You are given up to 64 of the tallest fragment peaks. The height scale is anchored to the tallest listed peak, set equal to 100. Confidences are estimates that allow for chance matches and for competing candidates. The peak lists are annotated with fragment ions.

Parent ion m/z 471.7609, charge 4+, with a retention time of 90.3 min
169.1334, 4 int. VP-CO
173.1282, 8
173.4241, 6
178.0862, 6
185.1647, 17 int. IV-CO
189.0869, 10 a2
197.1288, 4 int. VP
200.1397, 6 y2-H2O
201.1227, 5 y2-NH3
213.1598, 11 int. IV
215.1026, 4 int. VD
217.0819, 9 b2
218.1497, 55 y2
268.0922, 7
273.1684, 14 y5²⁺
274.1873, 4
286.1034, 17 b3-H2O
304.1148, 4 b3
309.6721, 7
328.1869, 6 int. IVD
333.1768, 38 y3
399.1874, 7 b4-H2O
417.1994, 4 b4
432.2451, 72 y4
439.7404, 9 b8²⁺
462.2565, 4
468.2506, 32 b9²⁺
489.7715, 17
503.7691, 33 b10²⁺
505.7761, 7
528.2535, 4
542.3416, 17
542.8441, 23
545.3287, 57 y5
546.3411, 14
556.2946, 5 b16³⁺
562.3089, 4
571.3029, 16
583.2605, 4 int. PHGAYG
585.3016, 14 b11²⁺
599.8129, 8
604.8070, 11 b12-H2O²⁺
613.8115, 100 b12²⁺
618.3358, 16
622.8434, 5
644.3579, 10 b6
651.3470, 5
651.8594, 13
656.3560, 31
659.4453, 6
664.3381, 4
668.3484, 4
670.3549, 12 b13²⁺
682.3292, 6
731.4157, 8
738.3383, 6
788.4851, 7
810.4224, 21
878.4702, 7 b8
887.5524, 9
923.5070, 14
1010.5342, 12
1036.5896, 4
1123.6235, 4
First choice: DTSLKVPHGAYGIIVDAK
Conf.: 0.99
PTMs: none
Elemental formula: C85H138N22O26
Monoisotopic mass: 1883.0153 Da
Precursor mass error: -0.4 ppm
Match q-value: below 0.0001
Measured neutral mass: 1883.014 Da

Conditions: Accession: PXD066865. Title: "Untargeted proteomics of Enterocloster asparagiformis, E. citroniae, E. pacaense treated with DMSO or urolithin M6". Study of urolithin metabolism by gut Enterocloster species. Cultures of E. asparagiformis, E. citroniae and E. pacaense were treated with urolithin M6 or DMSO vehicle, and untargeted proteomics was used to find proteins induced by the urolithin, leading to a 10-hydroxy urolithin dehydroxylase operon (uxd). Protease used: trypsin. Analysis was carried out on Orbitrap Fusion.